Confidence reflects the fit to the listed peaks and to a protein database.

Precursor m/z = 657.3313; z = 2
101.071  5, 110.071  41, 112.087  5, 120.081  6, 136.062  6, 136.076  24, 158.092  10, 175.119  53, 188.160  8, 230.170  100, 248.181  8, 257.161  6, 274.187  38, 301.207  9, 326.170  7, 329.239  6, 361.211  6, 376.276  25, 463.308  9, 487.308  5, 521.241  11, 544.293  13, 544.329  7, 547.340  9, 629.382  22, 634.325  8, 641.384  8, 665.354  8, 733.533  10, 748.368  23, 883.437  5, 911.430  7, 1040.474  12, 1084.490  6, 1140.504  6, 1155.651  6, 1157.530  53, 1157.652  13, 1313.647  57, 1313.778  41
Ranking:
  [+229.1629]-MC[+57.0215]LNYEVR (prob. 0.99)
Modified residues: a TMT 6/10/11-plex tag on the N-terminus and carbamidomethylation on C2
Calculated monoisotopic mass: 1312.6471 Da
Precursor mass error: +0.7 ppm
Protein: Mucin-5AC (MUC5AC, P98088)
Taxon: Homo sapiens
Peak labels:
tag ion	230.170
precursor	1313.647
y1	175.119
y2	274.187
imm Y	136.076
b4	748.368
b6	1040.474
b2	521.241
y1-NH3	158.092
b3	634.325
b5	911.430
b1	361.211
y2-NH3	257.161
a5	883.437
imm R-NH3	112.087

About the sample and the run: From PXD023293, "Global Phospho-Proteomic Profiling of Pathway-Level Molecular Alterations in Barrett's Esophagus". Origin (species): Homo sapiens. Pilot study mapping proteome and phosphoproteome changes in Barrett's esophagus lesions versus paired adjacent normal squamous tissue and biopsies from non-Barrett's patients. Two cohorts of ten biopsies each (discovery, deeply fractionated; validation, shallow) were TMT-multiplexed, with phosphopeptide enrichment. Protease: trypsin. Data were collected on Q Exactive HF-X. Fragment m/z values are singly charged equivalents where a charge could be assigned, and as recorded otherwise.